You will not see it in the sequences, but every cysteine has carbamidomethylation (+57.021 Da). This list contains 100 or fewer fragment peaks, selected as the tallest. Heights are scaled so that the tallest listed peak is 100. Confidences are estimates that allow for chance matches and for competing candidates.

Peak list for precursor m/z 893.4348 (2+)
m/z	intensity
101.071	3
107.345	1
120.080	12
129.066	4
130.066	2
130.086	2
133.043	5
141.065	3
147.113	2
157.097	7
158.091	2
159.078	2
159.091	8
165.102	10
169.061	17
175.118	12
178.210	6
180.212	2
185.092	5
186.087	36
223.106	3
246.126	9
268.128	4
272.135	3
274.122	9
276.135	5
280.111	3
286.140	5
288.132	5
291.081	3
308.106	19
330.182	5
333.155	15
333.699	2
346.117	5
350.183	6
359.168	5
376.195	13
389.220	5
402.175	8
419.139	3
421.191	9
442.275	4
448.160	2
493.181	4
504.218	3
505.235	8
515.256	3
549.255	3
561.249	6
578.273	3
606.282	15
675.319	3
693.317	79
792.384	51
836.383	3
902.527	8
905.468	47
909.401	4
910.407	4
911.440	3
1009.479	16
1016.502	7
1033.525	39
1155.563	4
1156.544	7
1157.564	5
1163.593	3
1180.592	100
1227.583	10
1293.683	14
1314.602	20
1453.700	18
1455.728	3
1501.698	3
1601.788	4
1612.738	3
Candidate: GQFCIFQLVSTESNR, probability 0.99
Modified residues: only the fixed ones
Calculated mass: 1784.8516 Da
Precursor error: +1.9 ppm
Matched intensity: 69%
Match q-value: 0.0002
Observed mass: 1784.855 Da
Assigned peaks: y1 175.12, y3 376.20, y4 505.24, y6 693.32, y7 792.38, y8 905.47, y9 1033.53, y11 1293.68, y12 1453.70, b2 186.09, b3 333.16, b4 493.18, b10 1180.59, y2-NH3 272.14, y3-NH3 359.17, y9-NH3 1016.50, b2-NH3 169.06, a2 158.09, CI-CO internal 246.13, CI internal 274.12, QF internal 276.14, FC-CO internal 280.11, FC internal 308.11, IFQ internal 389.22, FCI internal 421.19, imm(Q) 101.07, imm(F) 120.08, imm(C(cam)) 133.04

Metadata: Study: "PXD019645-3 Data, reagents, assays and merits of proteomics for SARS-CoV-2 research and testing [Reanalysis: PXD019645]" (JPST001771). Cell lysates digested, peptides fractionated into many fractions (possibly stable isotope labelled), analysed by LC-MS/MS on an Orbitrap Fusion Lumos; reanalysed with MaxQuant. Digested with trypsin. The experiment used Orbitrap Fusion Lumos as its mass spectrometer.